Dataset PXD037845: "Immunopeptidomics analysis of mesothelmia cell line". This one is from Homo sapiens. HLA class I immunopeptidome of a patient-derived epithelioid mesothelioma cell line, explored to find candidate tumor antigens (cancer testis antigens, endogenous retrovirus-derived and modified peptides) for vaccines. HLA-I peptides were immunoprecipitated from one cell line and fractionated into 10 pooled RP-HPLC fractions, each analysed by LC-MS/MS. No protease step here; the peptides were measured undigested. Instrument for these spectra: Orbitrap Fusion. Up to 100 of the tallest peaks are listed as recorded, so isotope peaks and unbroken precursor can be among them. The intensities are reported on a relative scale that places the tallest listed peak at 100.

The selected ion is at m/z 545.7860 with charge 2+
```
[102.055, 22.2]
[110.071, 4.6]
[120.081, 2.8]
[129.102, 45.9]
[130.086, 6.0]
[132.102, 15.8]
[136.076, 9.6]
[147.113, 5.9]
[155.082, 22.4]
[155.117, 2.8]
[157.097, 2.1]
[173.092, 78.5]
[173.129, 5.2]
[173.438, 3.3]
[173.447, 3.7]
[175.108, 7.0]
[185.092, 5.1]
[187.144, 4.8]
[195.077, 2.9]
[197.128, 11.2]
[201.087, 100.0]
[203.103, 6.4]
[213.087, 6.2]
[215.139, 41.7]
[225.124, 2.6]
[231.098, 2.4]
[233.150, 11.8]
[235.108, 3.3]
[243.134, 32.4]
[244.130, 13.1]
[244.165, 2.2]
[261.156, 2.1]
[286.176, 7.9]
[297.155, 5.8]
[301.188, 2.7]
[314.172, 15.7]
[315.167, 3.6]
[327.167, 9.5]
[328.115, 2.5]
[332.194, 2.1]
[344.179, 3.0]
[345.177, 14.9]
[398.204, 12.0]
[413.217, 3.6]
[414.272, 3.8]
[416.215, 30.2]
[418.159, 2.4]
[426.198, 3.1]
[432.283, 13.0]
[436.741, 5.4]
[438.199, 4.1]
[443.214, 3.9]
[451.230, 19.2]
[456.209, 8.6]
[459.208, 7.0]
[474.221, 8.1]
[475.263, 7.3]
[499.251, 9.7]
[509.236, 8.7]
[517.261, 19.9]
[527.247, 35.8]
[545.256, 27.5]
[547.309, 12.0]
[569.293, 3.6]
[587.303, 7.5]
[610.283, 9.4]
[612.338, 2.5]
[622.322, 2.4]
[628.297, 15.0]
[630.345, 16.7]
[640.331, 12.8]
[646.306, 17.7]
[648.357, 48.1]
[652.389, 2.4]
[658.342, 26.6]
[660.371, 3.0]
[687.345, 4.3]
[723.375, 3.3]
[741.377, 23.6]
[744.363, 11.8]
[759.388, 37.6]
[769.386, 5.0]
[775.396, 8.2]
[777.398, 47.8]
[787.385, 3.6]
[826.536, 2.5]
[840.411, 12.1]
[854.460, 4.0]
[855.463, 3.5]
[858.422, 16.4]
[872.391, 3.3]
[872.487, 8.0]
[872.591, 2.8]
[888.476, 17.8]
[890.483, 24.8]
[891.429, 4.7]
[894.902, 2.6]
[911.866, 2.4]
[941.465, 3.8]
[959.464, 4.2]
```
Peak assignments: 132.102 y1 +I, 233.150 y2 +T, 432.283 y4 +KA, 648.357 y6 +TD, 777.398 y7 +E, 890.483 y8 +I, 201.087 b2 +AE, 314.172 b3 +I, 443.214 b4 +E, 787.385 b7 +TDK, 858.422 b8 +A, 959.464 b9 +T, 215.139 y2-H2O, 414.272 y4-H2O, 630.345 y6-H2O, 759.388 y7-H2O, 436.741 y8-H2O 2+, 840.411 b8-H2O, 941.465 b9-H2O, 173.092 a2, 286.176 a3, 203.103 int ET-CO, 213.087 int ET-H2O, 225.124 int EI-H2O, 231.098 int ET, 243.134 int EI, 244.130 int DK, 301.188 int KAT, 315.167 int DKA, 327.167 int TDK-H2O, 345.177 int TDK, 416.215 int TDKA, 459.208 int IETD, 474.221 int ETDK, 102.055 imm(E)
Likeliest peptide: AEIETDKATI
Confidence in the match: 0.99
Precursor mass error: +1.9 ppm; Intensity explained: 55%; Backbone bonds with an ion: 7 of 9; Taxon: Homo sapiens
Apparently also in the isolation window: AEFGPDSGGRV (2+), giving 475.263 y5, 687.345 y7, 744.363 y8, 891.429 y9